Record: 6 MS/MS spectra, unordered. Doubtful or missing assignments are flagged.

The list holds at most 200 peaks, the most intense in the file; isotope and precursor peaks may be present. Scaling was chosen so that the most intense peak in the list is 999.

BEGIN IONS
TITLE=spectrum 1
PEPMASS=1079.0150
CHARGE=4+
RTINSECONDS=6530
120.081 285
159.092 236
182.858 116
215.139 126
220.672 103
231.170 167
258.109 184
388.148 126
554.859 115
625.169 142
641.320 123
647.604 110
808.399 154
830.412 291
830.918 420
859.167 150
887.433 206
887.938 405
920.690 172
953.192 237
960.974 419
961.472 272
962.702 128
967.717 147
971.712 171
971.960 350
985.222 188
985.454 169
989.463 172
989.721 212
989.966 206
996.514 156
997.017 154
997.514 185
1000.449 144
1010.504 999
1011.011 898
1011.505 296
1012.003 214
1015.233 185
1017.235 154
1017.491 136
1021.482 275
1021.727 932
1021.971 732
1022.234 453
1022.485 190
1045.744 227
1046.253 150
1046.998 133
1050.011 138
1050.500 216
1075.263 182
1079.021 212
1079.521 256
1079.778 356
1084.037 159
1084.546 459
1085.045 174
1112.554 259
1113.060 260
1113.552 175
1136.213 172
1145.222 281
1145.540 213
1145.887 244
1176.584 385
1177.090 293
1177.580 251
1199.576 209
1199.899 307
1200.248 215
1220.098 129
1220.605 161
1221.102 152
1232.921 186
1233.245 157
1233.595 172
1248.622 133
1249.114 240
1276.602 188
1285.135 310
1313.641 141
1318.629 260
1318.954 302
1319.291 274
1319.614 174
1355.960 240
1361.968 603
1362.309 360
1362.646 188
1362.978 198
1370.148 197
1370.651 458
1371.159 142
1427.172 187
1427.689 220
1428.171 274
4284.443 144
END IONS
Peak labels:
231.170: y2
830.412: b15²⁺
887.433: b16²⁺
960.974: b17²⁺
1010.504: b18²⁺
1084.037: b19²⁺
1112.554: b20²⁺
1176.584: b21²⁺
1220.098: b22²⁺
1248.622: b23²⁺
1370.148: b26²⁺
1427.172: b27²⁺
1232.921: b34³⁺
1318.629: b37³⁺
1079.021: prec⁴⁺
258.109: int(EGA)
120.081: imm(F)
159.092: imm(W)
830.918: b15²⁺ M+1
887.938: b16²⁺ M+1
961.472: b17²⁺ M+1
1011.011: b18²⁺ M+1
1011.505: b18²⁺ M+2
1012.003: b18²⁺ M+3
1113.060: b20²⁺ M+1
1113.552: b20²⁺ M+2
1177.090: b21²⁺ M+1
1220.605: b22²⁺ M+1
1221.102: b22²⁺ M+2
1233.245: b34³⁺ M+1
1249.114: b23²⁺ M+1
1318.954: b37³⁺ M+1
1319.291: b37³⁺ M+2
1319.614: b37³⁺ M+3
1370.651: b26²⁺ M+1
1371.159: b26²⁺ M+2
Possible sequences:
#1 DSVRSGPFGQIFRPDNFVFGQSGAGN[Deamidated]NWAKGHYTEGAELV (confidence 65%)
#2 DSVRSGPFGQIFRPDNFVFGQSGAGNN[Deamidated]WAKGHYTEGAELV (confidence 20%)
Same sequence; the site is what is uncertain.
Observed mass: 4312.031 Da

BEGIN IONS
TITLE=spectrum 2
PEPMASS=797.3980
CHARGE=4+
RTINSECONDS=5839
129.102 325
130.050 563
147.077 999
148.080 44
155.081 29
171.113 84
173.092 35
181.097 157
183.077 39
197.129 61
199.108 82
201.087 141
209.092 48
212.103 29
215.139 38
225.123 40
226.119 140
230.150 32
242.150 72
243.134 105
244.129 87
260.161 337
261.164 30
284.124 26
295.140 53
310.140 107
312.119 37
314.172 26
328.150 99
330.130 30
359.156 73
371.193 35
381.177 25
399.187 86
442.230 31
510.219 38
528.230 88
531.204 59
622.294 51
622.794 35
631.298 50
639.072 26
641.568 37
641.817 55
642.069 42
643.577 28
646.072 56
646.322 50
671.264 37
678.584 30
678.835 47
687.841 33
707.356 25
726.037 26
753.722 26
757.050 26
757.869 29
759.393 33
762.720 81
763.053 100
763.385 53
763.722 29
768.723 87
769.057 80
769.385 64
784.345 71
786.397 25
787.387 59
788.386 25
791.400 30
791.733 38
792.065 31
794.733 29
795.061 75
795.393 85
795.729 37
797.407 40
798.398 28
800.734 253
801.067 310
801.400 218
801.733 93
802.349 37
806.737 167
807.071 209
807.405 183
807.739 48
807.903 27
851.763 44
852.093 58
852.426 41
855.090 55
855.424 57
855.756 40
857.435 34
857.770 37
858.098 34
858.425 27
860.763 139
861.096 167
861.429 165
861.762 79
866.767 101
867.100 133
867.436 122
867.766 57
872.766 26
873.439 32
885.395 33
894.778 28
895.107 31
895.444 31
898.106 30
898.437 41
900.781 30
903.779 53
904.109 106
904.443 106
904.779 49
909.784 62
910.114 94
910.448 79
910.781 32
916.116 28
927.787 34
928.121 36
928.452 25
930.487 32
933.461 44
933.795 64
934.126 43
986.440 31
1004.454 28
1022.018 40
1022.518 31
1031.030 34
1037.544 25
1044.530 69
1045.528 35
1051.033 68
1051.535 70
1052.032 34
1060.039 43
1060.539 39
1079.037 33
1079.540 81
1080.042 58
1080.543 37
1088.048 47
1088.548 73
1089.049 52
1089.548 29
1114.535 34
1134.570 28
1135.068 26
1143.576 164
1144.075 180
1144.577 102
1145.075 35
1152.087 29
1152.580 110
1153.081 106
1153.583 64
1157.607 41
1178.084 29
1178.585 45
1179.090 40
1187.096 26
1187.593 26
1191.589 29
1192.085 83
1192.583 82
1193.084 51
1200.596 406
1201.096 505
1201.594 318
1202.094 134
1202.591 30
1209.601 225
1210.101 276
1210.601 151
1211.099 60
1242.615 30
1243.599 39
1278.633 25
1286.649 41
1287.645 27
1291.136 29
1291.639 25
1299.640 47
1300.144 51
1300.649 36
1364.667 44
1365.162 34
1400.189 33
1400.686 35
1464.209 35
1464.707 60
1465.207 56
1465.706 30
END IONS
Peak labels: no ion series assigned
Possible sequences: unknown
Observed mass: 3185.563 Da

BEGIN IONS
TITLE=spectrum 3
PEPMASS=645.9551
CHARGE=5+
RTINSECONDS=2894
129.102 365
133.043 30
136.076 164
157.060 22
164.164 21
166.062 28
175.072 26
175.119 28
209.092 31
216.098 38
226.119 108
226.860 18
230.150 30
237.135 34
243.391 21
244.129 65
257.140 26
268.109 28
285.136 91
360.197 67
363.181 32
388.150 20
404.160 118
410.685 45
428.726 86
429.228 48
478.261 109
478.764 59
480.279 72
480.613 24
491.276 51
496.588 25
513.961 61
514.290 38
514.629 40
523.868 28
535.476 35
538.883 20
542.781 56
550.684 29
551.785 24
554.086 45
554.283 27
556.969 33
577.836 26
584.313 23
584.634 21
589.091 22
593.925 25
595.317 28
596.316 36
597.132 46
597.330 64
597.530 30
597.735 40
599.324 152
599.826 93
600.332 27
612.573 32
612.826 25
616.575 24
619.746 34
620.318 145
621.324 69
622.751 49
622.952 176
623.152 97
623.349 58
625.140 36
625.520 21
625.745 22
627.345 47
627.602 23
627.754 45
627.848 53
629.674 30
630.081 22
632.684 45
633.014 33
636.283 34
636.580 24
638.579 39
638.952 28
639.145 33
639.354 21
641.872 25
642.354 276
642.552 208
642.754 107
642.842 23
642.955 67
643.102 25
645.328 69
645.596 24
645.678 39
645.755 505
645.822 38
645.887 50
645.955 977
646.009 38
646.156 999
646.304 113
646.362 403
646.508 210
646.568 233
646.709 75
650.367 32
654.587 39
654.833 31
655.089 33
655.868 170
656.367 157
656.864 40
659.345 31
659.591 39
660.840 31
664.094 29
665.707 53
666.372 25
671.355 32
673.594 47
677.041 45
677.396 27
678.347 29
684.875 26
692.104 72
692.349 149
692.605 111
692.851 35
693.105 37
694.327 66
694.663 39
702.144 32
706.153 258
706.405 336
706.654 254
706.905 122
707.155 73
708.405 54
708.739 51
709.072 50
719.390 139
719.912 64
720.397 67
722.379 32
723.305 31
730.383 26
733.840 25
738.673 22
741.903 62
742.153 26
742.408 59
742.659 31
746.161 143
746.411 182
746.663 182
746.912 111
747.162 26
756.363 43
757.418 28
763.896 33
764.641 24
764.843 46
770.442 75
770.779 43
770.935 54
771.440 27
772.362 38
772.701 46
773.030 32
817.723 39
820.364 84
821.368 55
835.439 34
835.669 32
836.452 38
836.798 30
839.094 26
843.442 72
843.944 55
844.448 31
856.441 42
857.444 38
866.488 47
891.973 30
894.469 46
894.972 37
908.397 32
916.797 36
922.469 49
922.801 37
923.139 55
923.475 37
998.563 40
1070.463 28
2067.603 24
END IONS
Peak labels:
175.119: y1
363.181: y3
491.276: y4
620.318: y5
719.390: y6
360.197: y6²⁺
856.441: y7
428.726: y7²⁺
478.261: y8²⁺
542.781: y9²⁺
599.324: y10²⁺
655.868: y11²⁺
719.912: y12²⁺
480.279: y12³⁺
770.442: y13²⁺
513.961: y13³⁺
556.969: y14³⁺
891.973: y15²⁺
632.684: y16³⁺
665.707: y17³⁺
708.405: y18³⁺
597.132: y25⁵⁺
622.751: y26⁵⁺
244.129: b2
404.160: b3
843.442: b14²⁺
596.316: b15³⁺
757.418: b19³⁺
226.119: b2-H2O
642.354: prec-NH3⁵⁺
645.755: prec⁵⁺
133.043: imm(C(cam))
429.228: y7²⁺ M+1
478.764: y8²⁺ M+1
480.613: y12³⁺ M+1
514.290: y13³⁺ M+1
514.629: y13³⁺ M+2
597.330: y25⁵⁺ M+1
597.530: y25⁵⁺ M+2
597.735: y25⁵⁺ M+3
599.826: y10²⁺ M+1
600.332: y10²⁺ M+2
621.324: y5 M+1
622.952: y26⁵⁺ M+1
623.152: y26⁵⁺ M+2
623.349: y26⁵⁺ M+3
633.014: y16³⁺ M+1
642.552: prec-NH3⁵⁺ M+1
642.754: prec-NH3⁵⁺ M+2
642.955: prec-NH3⁵⁺ M+3
645.955: prec⁵⁺ M+1
646.156: prec⁵⁺ M+2
646.362: prec⁵⁺ M+3
656.367: y11²⁺ M+1
656.864: y11²⁺ M+2
708.739: y18³⁺ M+1
709.072: y18³⁺ M+2
720.397: y6 M+1
843.944: b14²⁺ M+1
844.448: b14²⁺ M+2
857.444: y7 M+1
Possible sequences:
#1 DKC[Carbamidomethyl]PKC[Carbamidomethyl]KGKKVLNETKILEVHVEKGMR at M+1 (confidence 99%)
Theoretical neutral mass: 3223.7356 Da | Cleavages seen: 20 of 26 | Observed mass: 3224.739 Da (M+1 peak) | Residues whose order the peaks leave open: P4-K9, G25-M26

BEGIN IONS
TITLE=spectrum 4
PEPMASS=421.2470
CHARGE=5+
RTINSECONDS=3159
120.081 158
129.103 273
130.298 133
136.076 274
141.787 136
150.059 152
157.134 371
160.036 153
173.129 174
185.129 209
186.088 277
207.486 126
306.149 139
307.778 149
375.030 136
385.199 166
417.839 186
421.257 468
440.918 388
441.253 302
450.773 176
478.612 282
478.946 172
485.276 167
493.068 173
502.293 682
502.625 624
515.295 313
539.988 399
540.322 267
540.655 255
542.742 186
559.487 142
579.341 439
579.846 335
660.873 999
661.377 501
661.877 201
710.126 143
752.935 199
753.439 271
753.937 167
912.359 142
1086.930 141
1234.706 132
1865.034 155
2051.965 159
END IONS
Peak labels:
450.773: y7²⁺
579.341: y9²⁺
660.873: y10²⁺
440.918: y10³⁺
478.612: y11³⁺
752.935: y12²⁺
502.293: y12³⁺
539.988: y13³⁺
186.088: b2
485.276: b5
417.839: prec-NH3⁵⁺
157.134: int(LA-CO)
185.129: int(LA)
136.076: imm(Y)
441.253: y10³⁺ M+1
478.946: y11³⁺ M+1
502.625: y12³⁺ M+1
540.322: y13³⁺ M+1
540.655: y13³⁺ M+2
579.846: y9²⁺ M+1
661.377: y10²⁺ M+1
661.877: y10²⁺ M+2
753.439: y12²⁺ M+1
753.937: y12²⁺ M+2
Possible sequences:
#1 ANVSLLALYKEKKERPRS (confidence 90%)
Theoretical neutral mass: 2101.2008 Da | Cleavages seen: 7 of 17 | Observed mass: 2101.199 Da | Residues whose order the peaks leave open: A1-N2, V3-L5, K10-E11, K12-S18

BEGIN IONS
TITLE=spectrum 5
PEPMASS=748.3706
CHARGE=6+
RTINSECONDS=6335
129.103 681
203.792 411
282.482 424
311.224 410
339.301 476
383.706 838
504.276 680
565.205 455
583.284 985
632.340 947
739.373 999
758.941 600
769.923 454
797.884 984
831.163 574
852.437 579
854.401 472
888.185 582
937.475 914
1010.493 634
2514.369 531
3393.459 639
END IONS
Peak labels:
583.284: y5
739.373: y7
937.475: y9
383.706: b6²⁺
504.276: b8²⁺
632.340: b11²⁺
797.884: b14²⁺
Possible sequences:
#1 MREIVHLQAGQC[Carbamidomethyl]GNQIGAKFWEIISEEHGIDPTGVYRGTS at M+1 (confidence 55%)
Observed mass: 4484.180 Da (M+1 peak)

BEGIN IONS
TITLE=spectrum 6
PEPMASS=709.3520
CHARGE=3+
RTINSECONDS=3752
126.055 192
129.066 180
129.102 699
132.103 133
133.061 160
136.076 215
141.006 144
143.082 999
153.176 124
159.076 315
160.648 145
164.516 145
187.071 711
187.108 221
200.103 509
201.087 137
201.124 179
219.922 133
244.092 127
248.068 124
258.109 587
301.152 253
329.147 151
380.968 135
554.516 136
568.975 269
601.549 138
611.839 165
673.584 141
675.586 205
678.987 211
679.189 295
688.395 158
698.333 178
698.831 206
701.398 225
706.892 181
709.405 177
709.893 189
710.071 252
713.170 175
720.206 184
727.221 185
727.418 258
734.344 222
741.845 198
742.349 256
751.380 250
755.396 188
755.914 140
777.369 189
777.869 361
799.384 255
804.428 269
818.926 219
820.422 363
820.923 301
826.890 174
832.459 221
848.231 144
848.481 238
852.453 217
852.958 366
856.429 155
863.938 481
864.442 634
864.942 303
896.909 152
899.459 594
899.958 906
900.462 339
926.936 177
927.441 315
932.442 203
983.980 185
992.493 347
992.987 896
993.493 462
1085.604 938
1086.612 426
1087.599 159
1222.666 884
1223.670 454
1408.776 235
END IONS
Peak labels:
132.103: y1
1085.604: y11
1222.666: y12
611.839: y12²⁺
1408.776: y14
820.422: y16²⁺
863.938: y17²⁺
899.459: y18²⁺
992.493: y20²⁺
143.082: b2
200.103: b3
329.147: b4
983.980: y20-NH3²⁺
932.442: b20-H2O²⁺
301.152: a4
258.109: int(AGE)
820.923: y16²⁺ M+1
864.442: y17²⁺ M+1
864.942: y17²⁺ M+2
899.958: y18²⁺ M+1
900.462: y18²⁺ M+2
1086.612: y11 M+1
1223.670: y12 M+1
Possible sequences:
#1 AAGEASC[Carbamidomethyl]ASVHGANRLGANSLL (confidence 90%)
Theoretical neutral mass: 2125.0334 Da | Cleavages seen: 9 of 21 | Observed mass: 2125.034 Da | Residues whose order the peaks leave open: C7-A8, S9-V10, G12-L21

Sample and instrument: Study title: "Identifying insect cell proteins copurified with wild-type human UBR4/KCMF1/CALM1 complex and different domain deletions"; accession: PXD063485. In terms of species, the sample is from Trichoplusia ni. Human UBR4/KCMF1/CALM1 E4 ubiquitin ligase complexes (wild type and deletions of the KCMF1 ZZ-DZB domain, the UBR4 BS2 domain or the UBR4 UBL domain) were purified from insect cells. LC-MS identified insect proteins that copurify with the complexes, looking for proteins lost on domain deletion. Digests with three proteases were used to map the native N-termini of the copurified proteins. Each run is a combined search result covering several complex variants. Complexes overexpressed in High Five cells, purified by HisTrap and size-exclusion chromatography; in-solution urea denaturation, DTT/IAA, digestion with trypsin, LysC or AspN (semi-specific N-terminal search); Orbitrap Exploris 480. Experimental condition: strain: High Five cells; material: purified recombinant human UBR4/KCMF1/CALM1 complex with copurified insect proteins; extract: HisTrap affinity and size-exclusion purification. Digestion enzyme: Asp-N. Instrument: Orbitrap Exploris 480, HCD.